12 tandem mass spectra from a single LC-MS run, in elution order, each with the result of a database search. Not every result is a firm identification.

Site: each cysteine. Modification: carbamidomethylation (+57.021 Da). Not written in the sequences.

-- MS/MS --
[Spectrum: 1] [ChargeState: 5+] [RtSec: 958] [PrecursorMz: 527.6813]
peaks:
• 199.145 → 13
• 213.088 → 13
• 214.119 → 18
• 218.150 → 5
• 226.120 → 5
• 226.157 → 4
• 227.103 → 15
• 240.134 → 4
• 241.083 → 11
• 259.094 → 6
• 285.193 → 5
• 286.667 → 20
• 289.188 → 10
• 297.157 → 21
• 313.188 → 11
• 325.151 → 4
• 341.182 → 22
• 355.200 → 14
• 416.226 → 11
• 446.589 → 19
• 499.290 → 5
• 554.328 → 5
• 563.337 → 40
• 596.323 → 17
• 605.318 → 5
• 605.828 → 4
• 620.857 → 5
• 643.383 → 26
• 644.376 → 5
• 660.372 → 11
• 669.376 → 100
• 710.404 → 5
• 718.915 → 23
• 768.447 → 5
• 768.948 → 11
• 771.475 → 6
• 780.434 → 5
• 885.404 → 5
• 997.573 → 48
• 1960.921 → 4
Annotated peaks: 218.150 y2, 289.188 y3, 643.383 y6, 771.475 y7, 997.573 y9, 499.290 y9++, 563.337 y10++, 620.857 y11++, 669.376 y12++, 446.589 y12+++, 718.915 y13++, 768.447 y14++, 885.404 b8, 313.188 y6-H2O++, 554.328 y10-H2O++, 660.372 y12-H2O++, 710.404 y13-NH3++, 199.145 int. VV, 213.088 int. PD, 214.119 int. GGV, 226.157 int. KP, 227.103 int. PE, 241.083 int. EE-H2O, 259.094 int. EE, 341.182 int. PDK, 355.200 int. KPE, 768.948 y14++ iso1
Assignment: NTKGPEEEGGVVVPDKPEKPEKAAK picked at isotope +1
Conf.: 90%
Modified residues: none; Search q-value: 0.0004; Taxon: Salmo salar; Measured neutral mass: 2633.370 Da (M+1 peak)

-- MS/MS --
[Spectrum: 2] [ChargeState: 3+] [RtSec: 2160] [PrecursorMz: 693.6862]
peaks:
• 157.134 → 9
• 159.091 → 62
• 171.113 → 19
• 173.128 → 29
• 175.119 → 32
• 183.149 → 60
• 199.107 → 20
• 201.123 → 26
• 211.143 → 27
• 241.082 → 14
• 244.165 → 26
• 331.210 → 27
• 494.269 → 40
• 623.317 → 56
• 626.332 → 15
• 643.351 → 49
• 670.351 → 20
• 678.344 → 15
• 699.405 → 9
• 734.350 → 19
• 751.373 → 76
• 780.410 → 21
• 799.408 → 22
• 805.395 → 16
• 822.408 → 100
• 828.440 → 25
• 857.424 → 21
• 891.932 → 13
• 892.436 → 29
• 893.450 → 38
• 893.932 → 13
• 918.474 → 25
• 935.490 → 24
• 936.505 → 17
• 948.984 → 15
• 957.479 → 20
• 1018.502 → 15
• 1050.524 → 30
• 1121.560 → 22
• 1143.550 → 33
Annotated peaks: 175.119 y1, 331.210 y3, 494.269 y4, 623.317 y5, 751.373 y6, 822.408 y7, 935.490 y8, 1050.524 y9, 1121.560 y10, 699.405 b7, 828.440 b8, 957.479 b9, 1143.550 b11, 734.350 y6-NH3, 805.395 y7-NH3, 918.474 y8-NH3, 893.932 b17-H2O++, 157.134 a2
Assignment: LAKVDATEEADLAQEYGVR picked at isotope +1
Conf.: 99%
Modified residues: none; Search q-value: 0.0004; Taxon: Salmo salar; Measured neutral mass: 2078.037 Da (M+1 peak)

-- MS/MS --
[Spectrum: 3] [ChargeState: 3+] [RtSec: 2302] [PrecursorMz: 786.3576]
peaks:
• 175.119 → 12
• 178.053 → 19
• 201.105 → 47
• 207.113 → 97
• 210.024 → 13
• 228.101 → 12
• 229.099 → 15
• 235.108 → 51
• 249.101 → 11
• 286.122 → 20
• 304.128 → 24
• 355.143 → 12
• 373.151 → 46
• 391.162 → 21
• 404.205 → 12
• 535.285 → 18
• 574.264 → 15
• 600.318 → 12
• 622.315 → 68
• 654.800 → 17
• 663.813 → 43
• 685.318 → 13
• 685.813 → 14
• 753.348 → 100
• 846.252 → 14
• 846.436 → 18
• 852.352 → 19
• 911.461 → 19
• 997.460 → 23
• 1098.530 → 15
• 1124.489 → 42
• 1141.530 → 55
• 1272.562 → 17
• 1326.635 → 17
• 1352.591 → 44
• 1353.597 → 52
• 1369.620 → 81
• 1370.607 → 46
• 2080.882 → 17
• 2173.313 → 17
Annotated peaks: 175.119 y1, 535.285 y5, 622.315 y6, 753.348 y7, 235.108 b2, 1272.562 b13, 304.128 b3-H2O, 391.162 b4-H2O, 207.113 a2, 286.122 int. PMG, 373.151 int. PMGS
Assignment: SFSSFSSSAVPMGSSRMSSSSVR picked at isotope +2
Conf.: 90%
Modified residues: none; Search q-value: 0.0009; Taxon: Salmo salar; Measured neutral mass: 2356.051 Da (M+2 peak)

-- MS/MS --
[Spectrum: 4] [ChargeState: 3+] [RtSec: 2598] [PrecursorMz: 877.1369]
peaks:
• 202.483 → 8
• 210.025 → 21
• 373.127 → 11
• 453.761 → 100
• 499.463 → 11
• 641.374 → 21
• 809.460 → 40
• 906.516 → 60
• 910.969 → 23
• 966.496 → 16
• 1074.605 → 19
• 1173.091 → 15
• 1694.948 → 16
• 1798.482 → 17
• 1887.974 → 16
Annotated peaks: 641.374 y6, 809.460 y8, 906.516 y9, 453.761 y9++, 1074.605 y11, 966.496 y19++, 1173.091 y23++
Assignment: AVINGEILGMDRDVAPAPPAPAANLR picked at isotope +1
Conf.: 60%
Measured neutral mass: 2628.389 Da (M+1 peak)

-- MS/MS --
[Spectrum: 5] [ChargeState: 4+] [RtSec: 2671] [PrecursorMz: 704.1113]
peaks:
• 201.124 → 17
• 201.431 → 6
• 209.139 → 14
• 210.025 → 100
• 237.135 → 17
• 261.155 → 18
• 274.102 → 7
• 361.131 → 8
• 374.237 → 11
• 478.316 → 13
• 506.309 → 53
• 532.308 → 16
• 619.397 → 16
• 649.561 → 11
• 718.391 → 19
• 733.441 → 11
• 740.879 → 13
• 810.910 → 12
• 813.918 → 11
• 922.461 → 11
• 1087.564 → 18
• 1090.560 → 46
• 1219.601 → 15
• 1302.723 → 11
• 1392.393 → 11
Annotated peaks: 261.155 y3, 374.237 y4, 532.308 y6, 718.391 y7, 922.461 y9, 1090.560 y11, 1219.601 y12, 810.910 y16++, 237.135 b2, 506.309 b5, 619.397 b6, 733.441 b8, 209.139 a2, 478.316 a5, 274.102 int. ASD
Assignment: HVVGILGGSASDVSEGKEPAGFWSALGGK picked at isotope +1
Conf.: 90%
Modified residues: none; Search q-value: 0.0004; Measured neutral mass: 2812.416 Da (M+1 peak)

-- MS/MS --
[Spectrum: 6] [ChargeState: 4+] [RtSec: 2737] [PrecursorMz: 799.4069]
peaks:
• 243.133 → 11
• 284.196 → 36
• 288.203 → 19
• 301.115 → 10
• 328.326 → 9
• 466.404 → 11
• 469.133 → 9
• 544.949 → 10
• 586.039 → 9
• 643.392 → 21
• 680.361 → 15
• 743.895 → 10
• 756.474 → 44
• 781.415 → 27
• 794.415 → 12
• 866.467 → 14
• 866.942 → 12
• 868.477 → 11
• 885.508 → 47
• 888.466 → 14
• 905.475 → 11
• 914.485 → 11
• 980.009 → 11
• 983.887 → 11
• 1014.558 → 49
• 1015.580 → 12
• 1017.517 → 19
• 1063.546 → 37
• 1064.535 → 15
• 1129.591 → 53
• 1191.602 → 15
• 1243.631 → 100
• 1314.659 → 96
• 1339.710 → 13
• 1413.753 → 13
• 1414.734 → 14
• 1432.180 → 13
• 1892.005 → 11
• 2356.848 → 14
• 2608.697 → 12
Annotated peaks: 680.361 y6, 781.415 y7, 1063.546 y10, 1191.602 y11, 866.467 y16++, 888.466 b8, 1017.517 b9, 914.485 y17-NH3++, 980.009 y18-NH3++, 794.415 prec-H2O++++
Assignment: TSKSIEELEAEMLNGQKLQGPQTSAEVFK picked at isotope +2
Conf.: 50%
Competing matches: TSKSIEELEAEMLN(deam)GQKLQGPQTSAEVFK picked at isotope +1 (prob. 35%)
Measured neutral mass: 3193.598 Da (M+2 peak)

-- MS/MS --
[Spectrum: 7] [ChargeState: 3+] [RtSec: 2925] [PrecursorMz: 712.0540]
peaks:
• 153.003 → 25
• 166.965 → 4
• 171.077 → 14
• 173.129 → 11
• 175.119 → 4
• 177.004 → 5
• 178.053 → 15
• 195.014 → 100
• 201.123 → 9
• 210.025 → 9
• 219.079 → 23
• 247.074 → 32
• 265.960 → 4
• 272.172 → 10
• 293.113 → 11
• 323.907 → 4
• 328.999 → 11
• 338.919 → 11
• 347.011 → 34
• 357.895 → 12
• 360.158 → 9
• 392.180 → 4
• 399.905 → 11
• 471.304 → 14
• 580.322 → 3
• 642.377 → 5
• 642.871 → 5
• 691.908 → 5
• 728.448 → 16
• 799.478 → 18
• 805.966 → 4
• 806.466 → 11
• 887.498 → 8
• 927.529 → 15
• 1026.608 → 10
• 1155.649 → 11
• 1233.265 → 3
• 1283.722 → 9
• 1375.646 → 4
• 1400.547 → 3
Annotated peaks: 175.119 y1, 272.172 y2, 471.304 y4, 728.448 y7, 799.478 y8, 927.529 y9, 1026.608 y10, 1155.649 y11, 642.377 y12++, 691.908 y13++, 805.966 y15++, 887.498 y16++, 247.074 b2, 360.158 b3, 219.079 a2, 392.180 int. YEV, 806.466 y15++ iso1
Assignment: DMLYEVVKEVQAGSLAKPR picked at isotope +1
Conf.: 99%
Modified residues: none; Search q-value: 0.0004; Measured neutral mass: 2133.140 Da (M+1 peak)

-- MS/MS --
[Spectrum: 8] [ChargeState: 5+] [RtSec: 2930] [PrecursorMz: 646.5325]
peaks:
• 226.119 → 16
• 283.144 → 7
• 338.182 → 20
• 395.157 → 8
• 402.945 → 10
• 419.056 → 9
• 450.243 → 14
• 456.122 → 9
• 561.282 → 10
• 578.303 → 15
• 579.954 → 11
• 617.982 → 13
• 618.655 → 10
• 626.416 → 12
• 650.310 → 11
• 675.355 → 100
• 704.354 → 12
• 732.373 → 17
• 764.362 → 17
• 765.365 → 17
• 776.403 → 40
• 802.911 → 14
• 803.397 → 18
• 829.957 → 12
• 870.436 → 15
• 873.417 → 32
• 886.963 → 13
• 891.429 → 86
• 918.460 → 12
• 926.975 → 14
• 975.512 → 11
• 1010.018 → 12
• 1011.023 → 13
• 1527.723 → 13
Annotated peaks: 450.243 y3, 578.303 y4, 675.355 y5, 338.182 y5++, 776.403 y6, 891.429 y7, 1527.723 b13, 764.362 b13++, 579.954 b15+++, 975.512 b17++, 561.282 y4-NH3, 873.417 y7-H2O, 226.119 int. PQ
Assignment: VFNDPIHGHIEMHPLLVCIIDTPQFQR picked at isotope +2
Conf.: 90%
Modified residues: only the fixed ones; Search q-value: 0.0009; Measured neutral mass: 3227.626 Da (M+2 peak)

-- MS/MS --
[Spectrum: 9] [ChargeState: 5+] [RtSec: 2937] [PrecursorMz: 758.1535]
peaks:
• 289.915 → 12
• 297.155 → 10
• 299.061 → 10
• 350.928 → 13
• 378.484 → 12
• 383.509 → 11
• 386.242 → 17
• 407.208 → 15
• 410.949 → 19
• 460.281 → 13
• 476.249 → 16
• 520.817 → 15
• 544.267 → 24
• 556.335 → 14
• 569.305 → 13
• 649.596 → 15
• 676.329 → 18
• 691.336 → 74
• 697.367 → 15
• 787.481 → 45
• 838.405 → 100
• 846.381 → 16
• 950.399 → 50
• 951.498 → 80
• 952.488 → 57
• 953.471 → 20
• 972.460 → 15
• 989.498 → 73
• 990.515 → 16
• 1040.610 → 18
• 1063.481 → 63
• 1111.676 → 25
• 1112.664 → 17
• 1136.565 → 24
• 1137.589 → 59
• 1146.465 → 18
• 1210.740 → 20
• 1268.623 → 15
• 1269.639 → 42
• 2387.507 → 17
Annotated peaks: 407.208 y3, 544.267 y4, 691.336 y5, 838.405 y6, 951.498 y7, 476.249 y7++, 1137.589 y9, 1268.623 y10, 297.155 b3-H2O, 386.242 int. SVKA
Assignment: INSVKATCASNSGHPTTCCSAAELMSVLFFHTMR picked at isotope +1
Conf.: 60%
Measured neutral mass: 3785.731 Da (M+1 peak)

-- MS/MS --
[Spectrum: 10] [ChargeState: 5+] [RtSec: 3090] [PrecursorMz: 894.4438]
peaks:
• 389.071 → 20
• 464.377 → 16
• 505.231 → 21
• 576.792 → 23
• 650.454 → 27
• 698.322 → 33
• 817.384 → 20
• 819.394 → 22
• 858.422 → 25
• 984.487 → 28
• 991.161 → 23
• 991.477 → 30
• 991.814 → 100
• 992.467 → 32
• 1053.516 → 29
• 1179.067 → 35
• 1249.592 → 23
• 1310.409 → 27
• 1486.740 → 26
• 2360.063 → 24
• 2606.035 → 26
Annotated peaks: 858.422 y7, 1179.067 y19++, 819.394 y20+++, 991.161 y25+++, 698.322 b6, 1053.516 b9, 576.792 b10++
Assignment: SRPQNDLQNVTLQPGDFVVHIINM(ox)DWGMKEKNPINNMR picked at isotope +3
Conf.: 25%
Competing matches: SRPQNDLQNVTLQPGDFVVHIINMDWGM(ox)KEKNPINNMR picked at isotope +3 (prob. 20%); SRPQNDLQNVTLQ(deam)PGDFVVHIINM(ox)DWGMKEKNPINNMR picked at isotope +2 (prob. 5%)
Measured neutral mass: 4467.183 Da (M+3 peak)

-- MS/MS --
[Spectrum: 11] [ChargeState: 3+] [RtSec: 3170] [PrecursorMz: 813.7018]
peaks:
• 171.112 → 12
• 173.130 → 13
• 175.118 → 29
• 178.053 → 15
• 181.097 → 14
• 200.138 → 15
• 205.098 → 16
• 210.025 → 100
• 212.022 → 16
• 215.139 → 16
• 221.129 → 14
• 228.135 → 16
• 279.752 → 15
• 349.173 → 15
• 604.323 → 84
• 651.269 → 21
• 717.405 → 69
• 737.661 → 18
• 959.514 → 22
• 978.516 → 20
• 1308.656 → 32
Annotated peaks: 175.118 y1, 604.323 y5, 717.405 y6, 978.516 y8, 651.269 b5
Assignment: RYSDEQGNMDFDNFIGCLVR picked at isotope +3
Conf.: 90%
Modified residues: only the fixed ones; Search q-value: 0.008; Measured neutral mass: 2438.084 Da (M+3 peak)

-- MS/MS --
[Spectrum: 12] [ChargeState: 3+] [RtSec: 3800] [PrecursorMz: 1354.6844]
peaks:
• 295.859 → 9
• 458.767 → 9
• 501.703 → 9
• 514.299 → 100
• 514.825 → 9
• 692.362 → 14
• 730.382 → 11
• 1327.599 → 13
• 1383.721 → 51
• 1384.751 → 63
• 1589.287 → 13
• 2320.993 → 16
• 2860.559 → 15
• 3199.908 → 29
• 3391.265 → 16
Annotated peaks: 514.299 y4, 730.382 y6, 1383.721 y11, 692.362 y11++
Assignment: GIAITTIKQGMEPPTFTGWFQAWDPKLWETDPLER picked at isotope +2
Conf.: 60%
Measured neutral mass: 4061.031 Da (M+2 peak)

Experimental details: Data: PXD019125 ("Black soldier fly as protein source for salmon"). Derived from Salmo salar. The study tested how diets with graded levels of black soldier fly larvae meal or paste, replacing part of the protein of a fishmeal and plant protein control diet, affect gut health, immune response and the skin mucus proteome of pre-smolt Atlantic salmon. Seven diets (two controls, three larvae meal levels, two larvae paste levels) were fed to triplicate tanks for seven weeks, and skin mucus from three fish per diet was analysed by label-free proteomics. Sample conditions: material: skin mucus; time: 7 weeks of feeding. The protease here was trypsin. Instrument and fragmentation method: Q Exactive, HCD.